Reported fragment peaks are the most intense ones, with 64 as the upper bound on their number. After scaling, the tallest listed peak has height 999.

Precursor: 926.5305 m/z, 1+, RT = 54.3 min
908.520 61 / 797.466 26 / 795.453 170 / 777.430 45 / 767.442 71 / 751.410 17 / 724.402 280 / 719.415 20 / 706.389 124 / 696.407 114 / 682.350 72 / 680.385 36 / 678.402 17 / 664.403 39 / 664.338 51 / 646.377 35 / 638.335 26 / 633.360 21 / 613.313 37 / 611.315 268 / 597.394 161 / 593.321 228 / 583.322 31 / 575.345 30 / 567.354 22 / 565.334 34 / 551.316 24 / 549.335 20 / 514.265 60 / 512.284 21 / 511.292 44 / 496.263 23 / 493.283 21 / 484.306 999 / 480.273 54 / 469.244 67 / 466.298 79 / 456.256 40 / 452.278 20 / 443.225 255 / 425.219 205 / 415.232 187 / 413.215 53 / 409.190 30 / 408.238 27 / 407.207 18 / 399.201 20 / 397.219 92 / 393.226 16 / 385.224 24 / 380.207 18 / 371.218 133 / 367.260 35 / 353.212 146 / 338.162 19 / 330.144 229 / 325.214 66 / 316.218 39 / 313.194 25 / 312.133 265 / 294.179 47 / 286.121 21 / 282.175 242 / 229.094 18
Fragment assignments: 316.22 is y3 +LAL, 484.31 is y5 +PA, 597.39 is y6 +I, 229.09 is b2 +MP, 330.14 is b3 +T, 443.23 is b4 +I, 611.32 is b6 +PA, 724.40 is b7 +L, 425.22 is b4-H2O, 706.39 is b7-H2O, 777.43 is b8-H2O, 415.23 is a4, 583.32 is a6, 696.41 is a7, 908.52 is prec-H2O, 282.18 is int(IPA), 353.21 is int(PALA), 480.27 is int(PTIPA)
ID: MPTIPALAL - very strong, 99%
Modified residues: none | Calculated mass: 925.5307 Da | Bonds covered: 5 of 8 | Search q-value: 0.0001 | Protein match: Dedicator of cytokinesis protein 2 (DOCK2, Q92608) | Species: Homo sapiens | Precursor neutral mass: 925.523 Da | Order not shown by the fragments: M1-P2, P5-A6, A8-L9

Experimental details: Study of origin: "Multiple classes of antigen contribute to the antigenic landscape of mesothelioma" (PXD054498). Species: Homo sapiens. Experimental condition: material: pleural effusion cells; clinical group: epithelioid malignant pleural mesothelioma; extract: HLA class I peptides (W6/32 immunoprecipitation). Protease treatment was omitted before the peptides were measured. Instrument | Bruker Daltonics timsTOF series.